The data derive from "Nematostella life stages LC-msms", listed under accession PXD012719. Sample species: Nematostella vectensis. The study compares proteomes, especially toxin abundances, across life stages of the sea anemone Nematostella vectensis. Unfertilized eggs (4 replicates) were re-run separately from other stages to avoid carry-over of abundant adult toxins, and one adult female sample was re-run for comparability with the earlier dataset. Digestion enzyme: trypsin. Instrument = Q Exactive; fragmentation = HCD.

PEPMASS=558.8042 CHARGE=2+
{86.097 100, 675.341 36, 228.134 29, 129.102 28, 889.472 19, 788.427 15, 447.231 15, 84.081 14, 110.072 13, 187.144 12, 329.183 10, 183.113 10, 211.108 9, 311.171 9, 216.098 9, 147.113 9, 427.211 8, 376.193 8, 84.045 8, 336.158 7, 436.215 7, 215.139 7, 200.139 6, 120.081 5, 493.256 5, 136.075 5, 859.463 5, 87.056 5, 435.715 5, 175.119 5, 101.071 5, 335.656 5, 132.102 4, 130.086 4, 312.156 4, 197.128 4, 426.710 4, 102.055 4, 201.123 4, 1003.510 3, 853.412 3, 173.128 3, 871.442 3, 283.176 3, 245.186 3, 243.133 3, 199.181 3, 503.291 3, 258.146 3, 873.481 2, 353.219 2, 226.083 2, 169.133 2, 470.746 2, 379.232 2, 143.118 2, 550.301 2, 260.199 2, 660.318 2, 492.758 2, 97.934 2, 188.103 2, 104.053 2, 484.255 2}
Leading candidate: LNTLDLASNR 0.99
Precursor error: +0.3 ppm; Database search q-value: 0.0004; Observed mass: 1115.594 Da; Residues the ladder does not order: D5-L6, S8-N9
Fragment annotation: y(1) at 175.12, y(3) at 376.19, y(4) at 447.23, y(6) at 675.34, y(7) at 788.43, y(8) at 889.47, y(9) at 1003.51, b(2) at 228.13, b(3) at 329.18, y(9)-H2O++ at 493.26, b(2)-NH3 at 211.11, b(3)-H2O at 311.17, b(3)-NH3 at 312.16, a(2) at 200.14, int. TL-CO at 187.14, int. NT-CO at 188.10, int. TL-H2O at 197.13, int. TL at 215.14, int. NT at 216.10, immonium L/I at 86.10, immonium N at 87.06